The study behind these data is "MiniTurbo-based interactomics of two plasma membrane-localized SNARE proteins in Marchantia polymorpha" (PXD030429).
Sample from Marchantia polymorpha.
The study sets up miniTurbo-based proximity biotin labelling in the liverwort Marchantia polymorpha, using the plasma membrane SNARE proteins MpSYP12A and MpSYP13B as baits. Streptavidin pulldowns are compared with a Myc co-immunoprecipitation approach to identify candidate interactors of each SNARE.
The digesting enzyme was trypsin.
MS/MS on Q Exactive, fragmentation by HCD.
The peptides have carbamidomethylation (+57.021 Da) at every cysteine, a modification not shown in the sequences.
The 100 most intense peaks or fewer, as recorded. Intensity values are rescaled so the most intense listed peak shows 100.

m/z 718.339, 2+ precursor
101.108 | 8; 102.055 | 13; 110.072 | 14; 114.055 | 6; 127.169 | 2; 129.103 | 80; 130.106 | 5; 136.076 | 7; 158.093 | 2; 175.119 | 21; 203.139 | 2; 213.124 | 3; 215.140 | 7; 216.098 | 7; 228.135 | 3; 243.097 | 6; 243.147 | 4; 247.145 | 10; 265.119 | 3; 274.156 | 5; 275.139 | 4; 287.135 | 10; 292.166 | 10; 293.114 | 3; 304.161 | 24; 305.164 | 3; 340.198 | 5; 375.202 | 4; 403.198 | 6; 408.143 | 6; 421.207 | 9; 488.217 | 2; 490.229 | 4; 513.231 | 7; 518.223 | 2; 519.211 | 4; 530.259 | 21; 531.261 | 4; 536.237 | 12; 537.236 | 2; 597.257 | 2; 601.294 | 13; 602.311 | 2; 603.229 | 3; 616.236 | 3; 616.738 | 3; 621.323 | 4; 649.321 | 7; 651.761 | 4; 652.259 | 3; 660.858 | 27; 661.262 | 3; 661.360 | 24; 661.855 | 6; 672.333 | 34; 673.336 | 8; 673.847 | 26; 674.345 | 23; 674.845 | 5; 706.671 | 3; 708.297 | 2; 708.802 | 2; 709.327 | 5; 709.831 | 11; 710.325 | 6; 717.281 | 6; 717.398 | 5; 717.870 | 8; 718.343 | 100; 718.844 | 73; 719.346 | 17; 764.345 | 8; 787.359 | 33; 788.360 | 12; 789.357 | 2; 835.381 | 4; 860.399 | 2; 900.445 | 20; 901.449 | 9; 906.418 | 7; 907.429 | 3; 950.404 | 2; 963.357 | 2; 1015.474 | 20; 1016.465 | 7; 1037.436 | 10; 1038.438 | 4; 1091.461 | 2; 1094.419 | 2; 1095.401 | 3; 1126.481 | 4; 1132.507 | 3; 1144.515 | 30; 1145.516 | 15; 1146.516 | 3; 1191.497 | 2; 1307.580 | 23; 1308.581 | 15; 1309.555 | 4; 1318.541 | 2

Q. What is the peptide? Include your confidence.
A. KYEDIDAAPEER
How sure: very strong

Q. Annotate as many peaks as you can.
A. 101.108 (a1), 102.055 (imm(E)), 136.076 (imm(Y)), 158.093 (y1-NH3), 175.119 (y1), 265.119 (internal YE-CO), 274.156 (b2-H2O), 275.139 (b2-NH3), 287.135 (y2-NH3), 292.166 (b2), 293.114 (internal YE), 304.161 (y2), 305.164 (y2 isotope), 403.198 (b3-H2O), 408.143 (internal YED), 421.207 (b3), 513.231 (y4-NH3), 518.223 (b4-H2O), 519.211 (b4-NH3), 530.259 (y4), 531.261 (y4 isotope), 536.237 (b4), 537.236 (b4 isotope), 601.294 (y5), 621.323 (a5), 649.321 (b5), 672.333 (y6), 673.336 (y6 isotope), 709.831 (p-NH3^2), 718.343 (p^2), 718.844 (p^2 isotope), 719.346 (p^2 2nd isotope), 764.345 (b6), 787.359 (y7), 788.360 (y7 isotope), 789.357 (y7 2nd isotope), 835.381 (b7), 900.445 (y8), 901.449 (y8 isotope), 906.418 (b8), 907.429 (b8 isotope), 1015.474 (y9), 1144.515 (y10), 1145.516 (y10 isotope), 1146.516 (y10 2nd isotope), 1307.580 (y11), 1308.581 (y11 isotope)